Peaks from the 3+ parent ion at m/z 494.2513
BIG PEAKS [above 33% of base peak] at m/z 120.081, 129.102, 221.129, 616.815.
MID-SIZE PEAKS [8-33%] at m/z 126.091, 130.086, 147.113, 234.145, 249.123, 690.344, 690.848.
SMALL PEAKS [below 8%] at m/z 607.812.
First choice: TFEDKRQDNLSK
Reliability: probable
Molecular formula: C62H101N19O23 | Theoretical neutral mass: 1479.7318 Da | Mass error: +0.2 ppm | Explained intensity: 98% | Cleavages seen: 4 of 11 | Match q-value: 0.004 | Organism: Caenorhabditis elegans | Neutral mass: 1479.732 Da | Residues the ladder does not order: E3-L10
Fragment annotation: a2 at 221.129, y10^2 at 616.815, y1-H2O at 129.102, immonium F at 120.081, y11^2 M+1 at 690.848, y1 at 147.113, y1-NH3 at 130.086, y11^2 at 690.344, b2 at 249.123, y2 at 234.145, y10-H2O^2 at 607.812

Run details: Taxonomy: Caenorhabditis elegans. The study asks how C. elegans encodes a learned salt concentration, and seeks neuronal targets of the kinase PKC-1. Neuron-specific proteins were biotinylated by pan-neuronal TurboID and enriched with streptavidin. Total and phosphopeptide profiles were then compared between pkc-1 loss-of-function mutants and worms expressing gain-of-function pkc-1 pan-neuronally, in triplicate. Conditions of this sample: material: whole animals, neuronal proteins labelled by TurboID; genotype: pkc-1(nj3) loss of function; pan-neuronal TurboID; time: young adult; extract: streptavidin-enriched proteins, total peptides. Protease for the digest: trypsin. Fragmentation: HCD; instrument: Q Exactive HF.